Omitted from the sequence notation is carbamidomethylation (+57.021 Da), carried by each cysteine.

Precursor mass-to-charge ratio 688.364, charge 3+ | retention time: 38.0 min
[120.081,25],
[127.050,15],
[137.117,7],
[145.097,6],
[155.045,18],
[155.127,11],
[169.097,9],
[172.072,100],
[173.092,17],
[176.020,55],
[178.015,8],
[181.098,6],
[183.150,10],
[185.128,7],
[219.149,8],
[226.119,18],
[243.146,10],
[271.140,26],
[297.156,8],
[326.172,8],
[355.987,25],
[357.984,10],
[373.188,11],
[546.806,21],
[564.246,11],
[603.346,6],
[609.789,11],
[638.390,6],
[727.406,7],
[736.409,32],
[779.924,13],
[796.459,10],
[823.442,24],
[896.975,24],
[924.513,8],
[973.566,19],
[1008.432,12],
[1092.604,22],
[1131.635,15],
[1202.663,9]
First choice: GNVFSSPTAAGTPNK[+8.0142]ETAGLK[+8.0142]
ID confidence: fairly high, 90%
Modified residues: a heavy SILAC label on K15 and a heavy SILAC label on K21
Theoretical neutral mass: 2062.0666 Da
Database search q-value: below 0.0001
Protein match: Caldesmon (CALD1, Q05682)
Order not fixed by the main ion series: G1-N2, P7-A9, G11-T12, P13-L20
Fragment matches: {"120.081": "imm F", "137.117": "y1-H2O", "145.097": "int(TA-CO)", "155.045": "b2-NH3", "155.127": "y1", "172.072": "b2", "173.092": "int(TA)", "243.146": "a3", "271.140": "b3", "727.406": "y15-H2O++", "736.409": "y15++", "779.924": "y16++", "823.442": "y17++", "896.975": "y18++", "973.566": "y9", "1131.635": "y11", "1202.663": "y12"}

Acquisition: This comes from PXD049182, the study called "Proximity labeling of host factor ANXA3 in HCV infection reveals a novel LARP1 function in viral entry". The study looks for host proteins near annexin A3 (ANXA3) in hepatitis C virus-infected hepatoma cells, using BioID2 proximity labeling with SILAC quantification. ANXA3-BioID2 or BioID2-only cells, HCV-infected or uninfected, were biotin-labeled. Experimental condition: organism: Homo sapiens; hepatitis C virus; strain: Huh7.5; material: cell lysate streptavidin pull-down; extract: biotinylated proteins, streptavidin enrichment, in-gel trypsin digest. Digestion protease: trypsin. Measured on Q Exactive (HCD).